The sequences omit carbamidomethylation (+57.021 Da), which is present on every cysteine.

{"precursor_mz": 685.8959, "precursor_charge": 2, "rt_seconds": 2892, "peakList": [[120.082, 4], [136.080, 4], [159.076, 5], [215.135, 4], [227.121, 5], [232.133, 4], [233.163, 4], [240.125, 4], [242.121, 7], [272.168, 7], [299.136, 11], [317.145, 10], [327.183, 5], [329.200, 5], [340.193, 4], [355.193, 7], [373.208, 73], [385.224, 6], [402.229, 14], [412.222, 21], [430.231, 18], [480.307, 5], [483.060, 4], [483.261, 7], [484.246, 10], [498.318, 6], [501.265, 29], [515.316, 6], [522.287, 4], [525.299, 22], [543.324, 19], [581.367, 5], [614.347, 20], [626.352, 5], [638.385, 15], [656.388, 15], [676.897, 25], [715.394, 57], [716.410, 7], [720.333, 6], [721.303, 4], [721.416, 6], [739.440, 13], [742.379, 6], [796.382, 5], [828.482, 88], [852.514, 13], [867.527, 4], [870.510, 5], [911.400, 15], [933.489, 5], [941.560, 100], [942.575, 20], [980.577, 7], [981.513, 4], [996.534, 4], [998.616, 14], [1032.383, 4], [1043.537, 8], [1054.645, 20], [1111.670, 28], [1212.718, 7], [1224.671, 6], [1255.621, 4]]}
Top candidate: TGTGLLLTLQPEK [confident]
Modified residues: none
Molecular formula: C61H107N15O20
Calculated monoisotopic mass: 1369.7817 Da
Mass error: -3.2 ppm
Explained intensity: 80%
Backbone bonds with an ion: 10 of 12
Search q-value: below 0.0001
Measured neutral mass: 1369.777 Da
Order taken from the database: T1-G2, P11-E12
Peaks accounted for:
- 159.076: b2
- 215.135: internal LT
- 232.133: a3
- 299.136: b4-H2O
- 317.145: b4
- 355.193: y3-H2O
- 373.208: y3
- 402.229: a5
- 412.222: b5-H2O
- 430.231: b5
- 483.261: y4-H2O
- 484.246: y4-NH3
- 501.265: y4
- 515.316: a6
- 525.299: b6-H2O
- 543.324: b6
- 614.347: y5
- 638.385: b7-H2O
- 656.388: b7
- 676.897: p-H2O^2
- 715.394: y6
- 739.440: b8-H2O
- 828.482: y7
- 852.514: b9-H2O
- 870.510: b9
- 941.560: y8
- 942.575: y8+i
- 980.577: b10-H2O
- 1054.645: y9
- 1111.670: y10
- 1212.718: y11
- 1224.671: b12

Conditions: Proteins were cut into peptides with trypsin.